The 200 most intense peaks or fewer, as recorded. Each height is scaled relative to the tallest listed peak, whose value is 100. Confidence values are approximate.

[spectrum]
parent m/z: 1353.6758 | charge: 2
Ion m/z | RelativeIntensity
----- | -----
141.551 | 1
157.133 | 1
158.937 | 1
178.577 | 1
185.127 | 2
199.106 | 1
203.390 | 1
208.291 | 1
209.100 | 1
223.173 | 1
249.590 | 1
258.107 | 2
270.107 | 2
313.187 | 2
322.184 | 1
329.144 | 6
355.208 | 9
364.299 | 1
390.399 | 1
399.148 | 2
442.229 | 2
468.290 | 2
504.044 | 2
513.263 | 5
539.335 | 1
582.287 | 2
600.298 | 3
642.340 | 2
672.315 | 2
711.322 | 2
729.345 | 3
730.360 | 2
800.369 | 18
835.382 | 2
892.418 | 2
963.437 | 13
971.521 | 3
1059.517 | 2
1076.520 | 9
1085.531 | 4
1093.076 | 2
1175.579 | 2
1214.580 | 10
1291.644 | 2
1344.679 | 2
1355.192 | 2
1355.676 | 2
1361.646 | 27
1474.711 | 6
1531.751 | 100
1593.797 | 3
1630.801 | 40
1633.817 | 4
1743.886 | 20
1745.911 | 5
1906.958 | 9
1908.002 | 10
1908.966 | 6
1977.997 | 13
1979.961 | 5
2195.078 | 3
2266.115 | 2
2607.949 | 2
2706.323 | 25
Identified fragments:
  355.208 y3
  468.290 y4
  539.335 y5
  642.340 y6
  1085.531 y10
  1214.580 y11
  1361.646 y12
  1474.711 y13
  1531.751 y14
  1630.801 y15
  1743.886 y16
  1906.958 y17
  1977.997 y18
  185.127 b2
  313.187 b3
  442.229 b4
  513.263 b5
  600.298 b6
  729.345 b7
  800.369 b8
  963.437 b9
  1076.520 b10
  1175.579 b11
  672.315 y12-18^2
  582.287 b6-18
  711.322 b7-18
  1059.517 b10-17
  157.133 a2
  1344.679 prec-18^2
  2706.323 prec
  209.100 internal HA
  258.107 internal QE
  322.184 internal AIH
  329.144 internal QEA
Hits:
* ALQEASEAYLVGLFEDTNLCAIHAK [very high]
Modified residues: none | Elemental formula: C120H188N30O39S | Mass error: -0.0 ppm | Explained intensity: 83% | Peptide ends: one end was not made by the enzyme

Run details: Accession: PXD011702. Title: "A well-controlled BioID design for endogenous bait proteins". The sample was sourced from Homo sapiens. Proteolytic enzyme: trypsin. Which instrument? Q Exactive. Peaks come from MaxQuant's processed lists, in which most multiply charged fragments are given as 1+.